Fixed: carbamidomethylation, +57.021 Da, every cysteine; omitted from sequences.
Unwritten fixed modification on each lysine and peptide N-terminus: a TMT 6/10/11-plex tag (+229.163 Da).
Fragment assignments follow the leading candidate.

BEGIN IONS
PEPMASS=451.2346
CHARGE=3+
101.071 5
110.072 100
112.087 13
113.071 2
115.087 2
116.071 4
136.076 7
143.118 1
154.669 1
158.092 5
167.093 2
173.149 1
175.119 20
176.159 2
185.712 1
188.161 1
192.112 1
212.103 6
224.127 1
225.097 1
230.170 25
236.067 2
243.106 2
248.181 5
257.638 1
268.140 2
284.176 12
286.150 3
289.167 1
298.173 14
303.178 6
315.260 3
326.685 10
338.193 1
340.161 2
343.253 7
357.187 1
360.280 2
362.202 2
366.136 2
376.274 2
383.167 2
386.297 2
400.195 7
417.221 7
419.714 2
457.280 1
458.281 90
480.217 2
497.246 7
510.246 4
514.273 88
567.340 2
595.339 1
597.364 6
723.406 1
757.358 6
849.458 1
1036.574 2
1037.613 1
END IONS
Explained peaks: 175.12 y(1), 303.18 y(2), 417.22 y(3), 514.27 y(4), 257.64 y(4)^2+, 757.36 y(7), 343.25 b(1), 458.28 b(2), 595.34 b(3), 298.17 b(3)^2+, 326.69 b(4)^2+, 723.41 b(5), 362.20 b(5)^2+, 419.71 b(6)^2+, 158.09 y(1)-17, 286.15 y(2)-17, 400.20 y(3)-17, 497.25 y(4)-17, 289.17 b(3)-18^2+, 315.26 a(1), 567.34 a(3), 212.10 internal PN, 340.16 internal PNQ, 101.07 Q immonium, 110.07 H immonium, 112.09 R-17 immonium, 230.17 intact tag
Rank 1: LDHGADPNQR
Confidence in the match: almost certain, 99%
Mods: only the fixed ones
Elemental formula: C53[13C]4H91N18[15N]O19
Calculated mass: 1350.6843 Da
Precursor error: -1.7 ppm
Matched intensity: 84%
Protein match: Ankyrin repeat domain-containing protein 54 (ANKRD54, Q6NXT1)
Location: 163-172
Organism: Homo sapiens
Neutral mass: 1350.682 Da
Cleavage: one end was not made by the enzyme
Order not shown by the fragments: none

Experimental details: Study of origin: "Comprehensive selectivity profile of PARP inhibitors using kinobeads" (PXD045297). The analysed material came from Homo sapiens. Sample details: material: lysate mix of HEK293, K-562, HepG2 cells and placenta; method: kinobeads pull-down, TMT labelled. The digestion used trypsin.